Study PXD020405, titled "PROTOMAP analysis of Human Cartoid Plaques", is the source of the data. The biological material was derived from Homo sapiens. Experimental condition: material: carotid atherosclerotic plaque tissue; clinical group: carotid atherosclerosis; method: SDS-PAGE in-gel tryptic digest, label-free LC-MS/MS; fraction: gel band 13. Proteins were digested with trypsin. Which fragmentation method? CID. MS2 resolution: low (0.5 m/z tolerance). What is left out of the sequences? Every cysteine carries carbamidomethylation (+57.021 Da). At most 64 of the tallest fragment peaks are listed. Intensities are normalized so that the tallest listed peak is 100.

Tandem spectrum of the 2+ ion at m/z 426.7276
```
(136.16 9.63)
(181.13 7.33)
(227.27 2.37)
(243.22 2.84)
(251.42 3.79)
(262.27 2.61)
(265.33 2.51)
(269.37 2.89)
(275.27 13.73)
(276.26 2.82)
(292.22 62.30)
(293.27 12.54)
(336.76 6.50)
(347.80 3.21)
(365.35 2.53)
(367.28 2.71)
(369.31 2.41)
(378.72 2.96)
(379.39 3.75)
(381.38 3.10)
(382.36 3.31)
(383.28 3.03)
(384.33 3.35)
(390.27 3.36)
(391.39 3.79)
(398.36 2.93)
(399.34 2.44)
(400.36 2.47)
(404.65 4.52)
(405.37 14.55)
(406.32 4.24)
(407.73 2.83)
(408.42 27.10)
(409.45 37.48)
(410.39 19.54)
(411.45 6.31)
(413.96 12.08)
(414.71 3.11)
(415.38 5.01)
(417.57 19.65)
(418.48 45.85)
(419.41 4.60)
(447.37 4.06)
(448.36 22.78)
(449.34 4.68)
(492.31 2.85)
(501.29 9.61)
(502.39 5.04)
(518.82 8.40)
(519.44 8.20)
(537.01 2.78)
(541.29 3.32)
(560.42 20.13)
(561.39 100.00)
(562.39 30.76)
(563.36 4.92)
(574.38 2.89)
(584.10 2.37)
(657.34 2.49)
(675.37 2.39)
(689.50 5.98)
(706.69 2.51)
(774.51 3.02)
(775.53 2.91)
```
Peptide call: KYIDGEK
Confidence in the match: doubtful
Fragment matches: 561.39 -> y5, 292.22 -> b2, 562.39 -> y5 isotope, 448.36 -> y4, 560.42 -> b5-NH3, 417.57 -> p-H2O²⁺, 405.37 -> b3, 275.27 -> b2-NH3, 136.16 -> Imm-Y, 689.50 -> b6-NH3, 449.34 -> y4 isotope, 406.32 -> b3 isotope